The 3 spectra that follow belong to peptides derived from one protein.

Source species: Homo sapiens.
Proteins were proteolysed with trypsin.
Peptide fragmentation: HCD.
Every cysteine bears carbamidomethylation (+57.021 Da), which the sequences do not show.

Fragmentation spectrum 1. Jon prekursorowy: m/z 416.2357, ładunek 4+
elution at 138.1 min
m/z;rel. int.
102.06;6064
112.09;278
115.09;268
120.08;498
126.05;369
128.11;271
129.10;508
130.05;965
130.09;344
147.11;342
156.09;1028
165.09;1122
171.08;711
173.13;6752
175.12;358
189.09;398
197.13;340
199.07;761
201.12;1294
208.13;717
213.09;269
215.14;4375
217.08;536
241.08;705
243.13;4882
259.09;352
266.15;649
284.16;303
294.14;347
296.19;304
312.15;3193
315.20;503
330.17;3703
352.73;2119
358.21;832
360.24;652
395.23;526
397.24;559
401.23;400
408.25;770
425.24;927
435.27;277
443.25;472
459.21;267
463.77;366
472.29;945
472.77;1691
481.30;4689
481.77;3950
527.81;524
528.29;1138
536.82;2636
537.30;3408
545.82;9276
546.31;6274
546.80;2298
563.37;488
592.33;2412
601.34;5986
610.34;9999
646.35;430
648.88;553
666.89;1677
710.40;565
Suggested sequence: IESLEEEIRFLRK
Confidence: very strong
Alternative assignments: none
Explained peaks:
610.34 → y9++
545.82 → y8++
173.13 → internal SL-CO
102.06 → Imm-E
601.34 → y9-H2O++
243.13 → b2
481.30 → y7++
215.14 → a2
330.17 → b3
312.15 → b3-H2O
536.82 → y8-H2O++
666.89 → y10++
201.12 → internal SL
472.29 → y7-H2O++
425.24 → b4-H2O
199.07 → internal ES-H2O
241.08 → internal EE-H2O
360.24 → y5++
710.40 → y11++
217.08 → internal ES
129.10 → y1-H2O
120.08 → Imm-F
563.37 → y4
443.25 → b4
189.09 → internal ES-CO
259.09 → internal EE
130.09 → y1-NH3
147.11 → y1
112.09 → Imm-R-NH3
459.21 → internal ESLE

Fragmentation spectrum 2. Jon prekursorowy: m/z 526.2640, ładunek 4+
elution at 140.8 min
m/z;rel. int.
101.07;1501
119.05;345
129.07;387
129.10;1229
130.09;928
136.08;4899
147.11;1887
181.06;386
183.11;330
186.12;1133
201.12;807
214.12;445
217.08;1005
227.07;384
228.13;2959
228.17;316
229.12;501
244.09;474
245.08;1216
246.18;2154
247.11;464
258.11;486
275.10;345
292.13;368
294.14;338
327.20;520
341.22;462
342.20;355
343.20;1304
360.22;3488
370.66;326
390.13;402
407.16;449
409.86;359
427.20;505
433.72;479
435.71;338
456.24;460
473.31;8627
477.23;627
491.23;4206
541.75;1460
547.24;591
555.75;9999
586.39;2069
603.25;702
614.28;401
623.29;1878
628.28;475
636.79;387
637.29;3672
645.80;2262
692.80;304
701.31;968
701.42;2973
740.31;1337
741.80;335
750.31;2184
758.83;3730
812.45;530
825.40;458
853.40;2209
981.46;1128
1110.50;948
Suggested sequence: DEMARHLQEYQDLLNVK
Confidence: very strong
Alternative assignments: none
Explained peaks:
555.75 → b9++
473.31 → y4
136.08 → Imm-Y
491.23 → b8++
758.83 → b12++
637.29 → b10++
360.22 → y3
701.42 → y6
228.13 → internal LN
853.40 → b7
750.31 → b12-NH3++
246.18 → y2
586.39 → y5
147.11 → y1
101.07 → Imm-Q
740.31 → b6
343.20 → y3-NH3
129.10 → y1-H2O
245.08 → b2
186.12 → internal NV-CO
981.46 → b8
217.08 → a2
701.31 → b11++
1110.50 → b9
130.09 → y1-NH3
201.12 → internal DL-CO
603.25 → b5
547.24 → b9-NH3++
812.45 → y7-NH3
327.20 → internal LNV
427.20 → b7++
229.12 → internal DL
258.11 → internal QE
628.28 → b10-H2O++
244.09 → internal QD
341.22 → internal LLN
825.40 → a7
407.16 → internal YQD
214.12 → internal NV
227.07 → b2-H2O
292.13 → internal YQ
342.20 → internal DLL
370.66 → b6++
692.80 → b11-NH3++

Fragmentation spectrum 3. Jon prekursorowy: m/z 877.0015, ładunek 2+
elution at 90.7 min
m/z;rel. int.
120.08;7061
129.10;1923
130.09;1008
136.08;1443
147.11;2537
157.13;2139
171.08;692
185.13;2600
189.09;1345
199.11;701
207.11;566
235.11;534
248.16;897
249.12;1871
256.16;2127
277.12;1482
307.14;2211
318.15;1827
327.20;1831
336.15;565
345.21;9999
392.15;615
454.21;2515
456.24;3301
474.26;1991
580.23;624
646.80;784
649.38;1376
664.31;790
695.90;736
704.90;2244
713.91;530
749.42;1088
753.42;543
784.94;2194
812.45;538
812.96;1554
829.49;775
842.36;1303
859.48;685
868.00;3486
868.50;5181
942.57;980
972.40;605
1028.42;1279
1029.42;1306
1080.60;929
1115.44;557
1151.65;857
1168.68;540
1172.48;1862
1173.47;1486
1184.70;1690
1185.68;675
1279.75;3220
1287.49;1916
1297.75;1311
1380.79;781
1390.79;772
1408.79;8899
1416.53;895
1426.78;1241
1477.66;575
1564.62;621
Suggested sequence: ALAAELNQLRAKEPTK
Confidence: very strong
Alternative assignments: none
Explained peaks:
345.21 → y3
1408.79 → b13
868.50 → parent-NH3++
868.00 → parent-H2O++
456.24 → b5
1279.75 → b12
185.13 → b2
147.11 → y1
704.90 → b13++
784.94 → y14++
157.13 → a2
256.16 → b3
474.26 → y4
129.10 → y1-H2O
327.20 → b4
649.38 → y11++
1297.75 → y11
749.42 → y13++
130.09 → y1-NH3
942.57 → y8
1080.60 → b10
248.16 → y2
1151.65 → b11
1380.79 → a13
829.49 → y7
1390.79 → b13-H2O
695.90 → b13-H2O++
199.11 → internal PT
753.42 → b14++
812.45 → y7-NH3
713.91 → y12++
Likely co-fragmented peptide: TSFEDGSGECEVFCK [z=2] - b2 189.09, y2 307.14, b3 336.15, y3 454.21, b5 580.23, y6 842.36, y8 1028.42, y9 1115.44, y11 1287.49

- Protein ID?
  Glial fibrillary acidic protein (GFAP, P14136).

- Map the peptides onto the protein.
  ALAAELNQLRAKEPTK (96-111), IESLEEEIRFLRK (190-202), DEMARHLQEYQDLLNVK (340-356).

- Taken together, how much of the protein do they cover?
  They cover 11% of the protein, 46 of its 432 residues.